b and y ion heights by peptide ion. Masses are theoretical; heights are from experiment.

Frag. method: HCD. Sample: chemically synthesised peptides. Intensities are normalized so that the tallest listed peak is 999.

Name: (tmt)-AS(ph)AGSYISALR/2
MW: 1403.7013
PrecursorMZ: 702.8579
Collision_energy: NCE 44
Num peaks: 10
175.1190 999 y1
288.2030 90 y2
301.2073 380 b1
446.2722 120 y4
559.3562 70 y5
596.2643 40 b4
722.4196 50 y6
809.4516 40 y7
866.4730 60 y8
937.5101 90 y9

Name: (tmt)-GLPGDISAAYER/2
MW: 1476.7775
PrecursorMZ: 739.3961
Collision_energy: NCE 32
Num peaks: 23
175.1190 450 y1
287.1917 440 b1
304.1616 30 y2
400.2757 999 b2
467.2249 40 y3
538.2620 40 y4
539.7618 50 y10^2
554.3500 30 b4
596.3038 20 y11^2
609.2991 40 y5
669.3769 679 b5
696.3311 80 y6
782.4610 90 b6
809.4152 709 y7
869.4930 70 b7
924.4421 30 y8
940.5301 110 b8
981.4636 60 y9
1011.5672 180 b9
1078.5164 869 y10
1174.6306 60 b10
1191.6005 60 y11
1303.6731 130 b11

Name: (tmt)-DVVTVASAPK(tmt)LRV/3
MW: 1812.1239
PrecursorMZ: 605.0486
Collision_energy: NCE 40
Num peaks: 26
274.1874 37 y2
345.1971 777 b1
387.2714 74 y3
421.2947 222 y5^2
444.2656 666 b2
456.8132 74 y6^2
500.3293 74 y7^2
535.8478 185 y8^2
543.3340 740 b3
585.3820 148 y9^2
635.9059 333 y10^2
644.3817 999 b4
685.4401 222 y11^2
713.9371 74 b10^2
734.9742 111 y12^2
743.4501 444 b5
770.4792 111 b11^2
814.4872 259 b6
841.5821 370 y5
901.5192 111 b7
912.6192 148 y6
999.6512 259 y7
1070.6884 370 y8
1169.7567 185 y9
1270.8044 222 y10
1369.8728 37 y11

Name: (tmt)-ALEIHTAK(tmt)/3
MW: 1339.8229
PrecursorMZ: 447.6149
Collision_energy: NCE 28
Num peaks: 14
301.2073 30 b1
343.2133 290 y4^2
376.2757 220 y1
397.2421 460 b5^2
399.7554 130 y5^2
414.2914 70 b2
447.3128 569 y2
447.7660 280 b6^2
483.2845 40 b7^2
543.3340 839 b3
548.3605 999 y3
656.4180 799 b4
685.4194 60 y4
793.4769 10 b5

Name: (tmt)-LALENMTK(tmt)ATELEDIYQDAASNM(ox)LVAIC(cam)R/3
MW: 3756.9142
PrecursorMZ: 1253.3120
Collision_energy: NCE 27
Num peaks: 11
175.1190 666 y1
335.1496 666 y2
519.2708 999 y4
830.9708 333 b11^2
887.5129 333 b12^2
952.0342 333 b13^2
1009.5477 666 b14^2
1066.0897 666 b15^2
1079.5336 333 y9
1147.6213 666 b16^2
1269.1641 333 b18^2

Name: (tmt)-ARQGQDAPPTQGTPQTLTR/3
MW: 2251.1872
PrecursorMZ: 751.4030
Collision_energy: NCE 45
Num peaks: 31
175.1190 190 y1
229.1579 30 b2^2
276.1666 50 y2
293.1871 10 b3^2
301.2073 40 b1
321.6979 40 b4^2
358.2085 20 y6^2
385.7272 90 b5^2
389.2507 40 y3
443.2406 999 b6^2
457.3084 60 b2
478.7592 130 b7^2
490.2984 60 y4
527.2856 140 b8^2
575.8120 20 b9^2
618.3569 30 y5
642.3885 40 b4
648.8489 10 y12^2
690.3651 20 b11^2
715.4097 230 y6
718.8758 20 b12^2
770.4471 60 b5
816.4574 20 y7
873.4789 160 y8
885.4740 589 b6
956.5111 90 b7
1001.5374 70 y9
1102.5851 90 y10
1199.6378 150 y11
1296.6907 60 y12
1367.7278 30 y13

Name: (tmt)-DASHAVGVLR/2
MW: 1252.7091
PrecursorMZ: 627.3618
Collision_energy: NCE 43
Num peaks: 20
175.1190 999 y1
288.2030 172 y2
345.1971 702 b1
356.1848 921 b5^2
376.2323 62 y7^2
405.7190 203 b6^2
416.2343 250 b2
434.2297 812 b7^2
444.2929 156 y4
483.7639 125 b8^2
503.2663 608 b3
543.3613 172 y5
614.3984 250 y6
640.3252 500 b4
711.3623 375 b5
751.4573 140 y7
810.4307 156 b6
838.4894 172 y8
867.4522 250 b7
909.5265 749 y9

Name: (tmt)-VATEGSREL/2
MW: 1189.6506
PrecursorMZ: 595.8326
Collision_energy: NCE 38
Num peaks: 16
132.1019 130 y1
261.1445 30 y2
329.2386 759 b1
400.2757 400 b2
417.2456 50 y3
465.7639 639 b7^2
501.3234 350 b3
504.2776 40 y4
530.2852 320 b8^2
561.2991 719 y5
630.3660 669 b4
687.3875 430 b5
690.3417 110 y6
774.4195 300 b6
791.3893 340 y7
862.4265 999 y8

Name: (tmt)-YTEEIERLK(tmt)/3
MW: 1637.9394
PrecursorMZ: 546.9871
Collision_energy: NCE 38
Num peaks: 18
245.1835 40 y2^2
323.2341 460 y3^2
376.2757 969 y1
387.7554 40 y4^2
393.2336 240 b1
444.2974 659 y5^2
489.3598 739 y2
494.2812 190 b2
508.8187 320 y6^2
573.3400 80 y7^2
575.8007 270 b7^2
623.3238 619 b3
623.8638 240 y8^2
632.3428 50 b8^2
752.3664 999 b4
865.4504 240 b5
994.4930 130 b6
1246.7205 30 y8

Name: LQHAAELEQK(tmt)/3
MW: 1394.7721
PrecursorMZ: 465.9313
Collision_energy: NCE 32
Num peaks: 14
242.1499 30 b2
252.6708 40 y2^2
325.6665 50 b6^2
376.2757 969 y1
379.2088 160 b3
382.2085 40 b7^2
450.2459 120 b4
504.3343 999 y2
521.2831 170 b5
633.3769 230 y3
650.3256 579 b6
763.4097 190 b7
892.4523 40 b8
946.5406 10 y6

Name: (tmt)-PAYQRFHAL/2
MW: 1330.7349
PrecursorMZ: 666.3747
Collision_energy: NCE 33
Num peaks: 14
203.1390 82 y2
340.1979 367 y3
398.2601 61 b2
423.2452 428 b5^2
487.2664 102 y4
496.7794 204 b6^2
561.3234 143 b3
565.3088 999 b7^2
600.8274 897 b8^2
643.3674 122 y5
689.3820 184 b4
771.4260 102 y6
845.4831 102 b5
934.4894 82 y7

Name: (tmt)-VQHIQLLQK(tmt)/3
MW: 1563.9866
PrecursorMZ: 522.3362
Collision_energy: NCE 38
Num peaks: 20
252.6708 10 y2^2
297.6817 689 b3^2
309.2128 20 y3^2
329.2386 130 b1
354.2237 300 b4^2
376.2757 679 y1
418.2530 879 b5^2
457.2972 749 b2
474.7950 130 b6^2
486.3262 40 y6^2
504.3343 609 y2
531.3371 20 b7^2
594.3561 999 b3
595.3664 260 b8^2
617.4184 500 y3
707.4402 240 b4
730.5024 310 y4
835.4988 40 b5
858.5610 150 y5
948.5828 20 b6

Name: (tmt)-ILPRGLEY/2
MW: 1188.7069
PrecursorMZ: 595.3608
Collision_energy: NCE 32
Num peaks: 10
182.0812 160 y1
311.1237 40 y2
343.2543 440 b1
355.2498 350 b4^2
383.7605 80 b5^2
440.3025 100 b6^2
456.3383 539 b2
504.8238 999 b7^2
734.3832 400 y6
847.4672 689 y7